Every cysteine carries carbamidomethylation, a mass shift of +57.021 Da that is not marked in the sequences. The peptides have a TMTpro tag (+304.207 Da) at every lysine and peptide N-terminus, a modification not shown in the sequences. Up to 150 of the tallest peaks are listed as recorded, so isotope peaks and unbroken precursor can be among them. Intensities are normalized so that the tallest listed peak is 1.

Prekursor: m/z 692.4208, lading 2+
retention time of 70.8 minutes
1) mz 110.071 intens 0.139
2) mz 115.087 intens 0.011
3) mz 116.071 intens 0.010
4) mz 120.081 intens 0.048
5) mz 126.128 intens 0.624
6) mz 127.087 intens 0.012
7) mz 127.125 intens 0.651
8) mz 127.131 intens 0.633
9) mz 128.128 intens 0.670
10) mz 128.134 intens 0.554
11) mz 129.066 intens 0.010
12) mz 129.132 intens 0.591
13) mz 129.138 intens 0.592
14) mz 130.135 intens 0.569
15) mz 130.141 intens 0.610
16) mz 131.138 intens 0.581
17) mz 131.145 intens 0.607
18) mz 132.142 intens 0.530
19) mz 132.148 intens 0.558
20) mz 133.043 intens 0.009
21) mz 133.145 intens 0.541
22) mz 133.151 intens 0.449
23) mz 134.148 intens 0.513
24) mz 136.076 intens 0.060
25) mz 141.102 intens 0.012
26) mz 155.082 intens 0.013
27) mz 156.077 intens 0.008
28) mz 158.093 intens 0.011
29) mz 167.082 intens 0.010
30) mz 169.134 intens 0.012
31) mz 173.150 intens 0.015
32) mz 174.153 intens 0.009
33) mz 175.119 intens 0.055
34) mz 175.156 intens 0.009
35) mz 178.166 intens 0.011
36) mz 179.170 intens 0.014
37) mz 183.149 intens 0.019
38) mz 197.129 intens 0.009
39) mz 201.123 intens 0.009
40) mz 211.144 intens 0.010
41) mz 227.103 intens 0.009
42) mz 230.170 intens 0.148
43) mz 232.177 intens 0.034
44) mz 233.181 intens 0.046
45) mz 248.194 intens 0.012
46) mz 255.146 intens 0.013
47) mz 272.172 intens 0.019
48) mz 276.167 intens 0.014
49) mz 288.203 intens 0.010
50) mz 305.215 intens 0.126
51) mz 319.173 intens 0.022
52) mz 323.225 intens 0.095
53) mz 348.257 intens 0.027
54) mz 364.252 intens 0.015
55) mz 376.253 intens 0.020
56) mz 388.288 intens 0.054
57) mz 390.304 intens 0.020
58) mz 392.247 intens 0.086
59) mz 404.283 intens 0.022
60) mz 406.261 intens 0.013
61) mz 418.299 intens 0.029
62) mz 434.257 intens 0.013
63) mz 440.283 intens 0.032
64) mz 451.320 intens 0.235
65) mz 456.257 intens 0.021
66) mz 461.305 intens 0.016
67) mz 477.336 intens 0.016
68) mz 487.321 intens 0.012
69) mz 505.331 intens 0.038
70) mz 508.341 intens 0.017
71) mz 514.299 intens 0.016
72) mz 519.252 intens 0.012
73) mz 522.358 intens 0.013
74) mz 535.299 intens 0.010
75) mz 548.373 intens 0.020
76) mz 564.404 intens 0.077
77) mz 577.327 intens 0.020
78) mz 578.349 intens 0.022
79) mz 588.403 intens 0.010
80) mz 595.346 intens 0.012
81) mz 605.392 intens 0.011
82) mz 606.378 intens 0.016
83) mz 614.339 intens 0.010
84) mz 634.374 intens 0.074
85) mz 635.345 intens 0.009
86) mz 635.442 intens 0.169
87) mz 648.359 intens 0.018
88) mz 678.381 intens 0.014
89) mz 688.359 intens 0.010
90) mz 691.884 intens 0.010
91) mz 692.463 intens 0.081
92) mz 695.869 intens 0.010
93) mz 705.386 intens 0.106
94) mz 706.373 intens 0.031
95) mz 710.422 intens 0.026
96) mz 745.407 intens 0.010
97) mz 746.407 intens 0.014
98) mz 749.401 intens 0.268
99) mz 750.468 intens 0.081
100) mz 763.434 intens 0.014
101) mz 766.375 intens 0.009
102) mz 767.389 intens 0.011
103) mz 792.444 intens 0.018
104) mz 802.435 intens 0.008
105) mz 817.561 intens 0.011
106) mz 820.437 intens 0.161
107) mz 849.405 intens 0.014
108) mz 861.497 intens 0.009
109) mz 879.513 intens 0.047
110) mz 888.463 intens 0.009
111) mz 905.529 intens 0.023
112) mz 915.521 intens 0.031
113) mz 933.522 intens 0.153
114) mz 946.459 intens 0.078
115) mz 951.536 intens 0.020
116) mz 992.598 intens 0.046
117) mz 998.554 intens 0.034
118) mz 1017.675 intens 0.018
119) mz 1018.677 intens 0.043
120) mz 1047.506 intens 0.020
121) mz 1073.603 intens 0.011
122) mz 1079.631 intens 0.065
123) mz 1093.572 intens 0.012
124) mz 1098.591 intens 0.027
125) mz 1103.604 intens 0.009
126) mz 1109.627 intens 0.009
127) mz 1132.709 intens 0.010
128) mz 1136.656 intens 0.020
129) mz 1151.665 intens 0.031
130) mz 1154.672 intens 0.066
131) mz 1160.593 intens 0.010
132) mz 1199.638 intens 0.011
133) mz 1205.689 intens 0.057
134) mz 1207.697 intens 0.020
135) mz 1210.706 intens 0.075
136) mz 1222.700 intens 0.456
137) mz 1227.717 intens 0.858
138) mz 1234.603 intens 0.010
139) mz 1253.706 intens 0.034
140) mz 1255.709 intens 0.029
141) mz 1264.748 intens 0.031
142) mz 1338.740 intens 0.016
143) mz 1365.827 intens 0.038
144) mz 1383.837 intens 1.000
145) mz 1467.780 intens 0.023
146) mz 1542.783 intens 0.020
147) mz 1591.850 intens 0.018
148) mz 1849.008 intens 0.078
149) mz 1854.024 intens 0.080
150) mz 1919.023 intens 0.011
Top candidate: SLEDALK
Confidence: 99%
Elemental formula: C49[13C]14H108N10[15N]4O19 | Calculated monoisotopic mass: 1382.8266 Da | Matched intensity: 74% | Backbone bonds with an ion: 6 of 6 | Stretches of unproven order: none
Peak labels: [(126.128, "reporter ion"), (127.125, "reporter ion"), (127.131, "reporter ion"), (128.128, "reporter ion"), (128.134, "reporter ion"), (129.132, "reporter ion"), (129.138, "reporter ion"), (130.135, "reporter ion"), (130.141, "reporter ion"), (131.138, "reporter ion"), (131.145, "reporter ion"), (132.142, "reporter ion"), (132.148, "reporter ion"), (133.145, "reporter ion"), (133.151, "reporter ion"), (134.148, "reporter ion"), (305.215, "whole tag"), (364.252, "a1"), (392.247, "b1"), (451.320, "y1"), (477.336, "a2"), (487.321, "b2-H2O"), (505.331, "b2"), (564.404, "y2"), (606.378, "a3"), (634.374, "b3"), (635.442, "y3"), (749.401, "b4"), (750.468, "y4"), (792.444, "a5"), (802.435, "b5-H2O"), (820.437, "b5"), (861.497, "y5-H2O"), (879.513, "y5"), (905.529, "a6"), (933.522, "b6"), (992.598, "y6"), (1383.837, "parent")]

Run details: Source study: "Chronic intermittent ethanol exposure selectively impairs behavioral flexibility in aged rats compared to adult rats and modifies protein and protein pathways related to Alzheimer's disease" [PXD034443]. The origin of the sample is Rattus norvegicus. Proteolysis was carried out with trypsin. Measurements were performed with Q Exactive HF as the instrument.